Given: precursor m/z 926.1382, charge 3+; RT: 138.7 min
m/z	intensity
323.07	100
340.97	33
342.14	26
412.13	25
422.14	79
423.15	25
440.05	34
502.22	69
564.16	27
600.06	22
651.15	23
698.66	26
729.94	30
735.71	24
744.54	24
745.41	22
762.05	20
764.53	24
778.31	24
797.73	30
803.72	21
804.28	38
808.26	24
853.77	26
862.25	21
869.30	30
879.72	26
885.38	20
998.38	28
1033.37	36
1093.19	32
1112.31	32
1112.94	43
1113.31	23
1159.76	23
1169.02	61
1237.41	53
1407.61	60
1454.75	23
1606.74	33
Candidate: [Gln->pyro-Glu]-QGATVIGTATSEAGAAGITDYLGADGLKGK (confidence 90%)
Modifications: cyclisation to pyroglutamate on the N-terminus
Monoisotopic mass: 2775.3927 Da
Mass error: +0.0 ppm
From protein: 3-oxoacyl-[acyl-carrier-protein] reductase (fabG, Q0K8M1)
Location: 30-59
Taxon: Cupriavidus necator
Observed mass: 2775.393 Da
Order taken from the database: Q1-T4, G7-T8, T10-A13, G14-A16, G17-I18, T19-D25, G26-K30
Annotated peaks:
323.07	100	b4-H2O+
340.97	33	b4+
342.14	26	n/a
412.13	25	a5+
422.14	79	b5-H2O+
423.15	25	b5-H2O+ M+1
440.05	34	b5+
502.22	69	y5+
564.16	27	n/a
600.06	22	n/a
651.15	23	n/a
698.66	26	n/a
729.94	30	n/a
735.71	24	n/a
744.54	24	n/a
745.41	22	n/a
762.05	20	n/a
764.53	24	n/a
778.31	24	n/a
797.73	30	n/a
803.72	21	n/a
804.28	38	y17++
808.26	24	n/a
853.77	26	n/a
862.25	21	n/a
869.30	30	b20-H2O++
879.72	26	n/a
885.38	20	n/a
998.38	28	y21++
1033.37	36	y22++
1093.19	32	n/a
1112.31	32	n/a
1112.94	43	y24++
1113.31	23	n/a
1159.76	23	n/a
1169.02	61	y25++
1237.41	53	y12+
1407.61	60	y14+
1454.75	23	n/a
1606.74	33	y17+

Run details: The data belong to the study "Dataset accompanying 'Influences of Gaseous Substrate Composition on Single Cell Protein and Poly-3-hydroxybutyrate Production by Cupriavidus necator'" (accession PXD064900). This one is from Cupriavidus necator H16. Cell lysis and trypsin digestion by pressure cycling; nanoLC 240 min on Ultimate 3000 with Orbitrap Fusion Lumos, data-dependent OT-IT acquisition; label-free quantification in Proteome Discoverer. Conditions of this sample: strain: H16 (ATCC 17699); material: cell pellet; medium: defined minimal medium DSM 55 modified. The proteins were cleaved with trypsin. Which instrument? Orbitrap Fusion Lumos. MS2 resolution: low (0.5 m/z tolerance).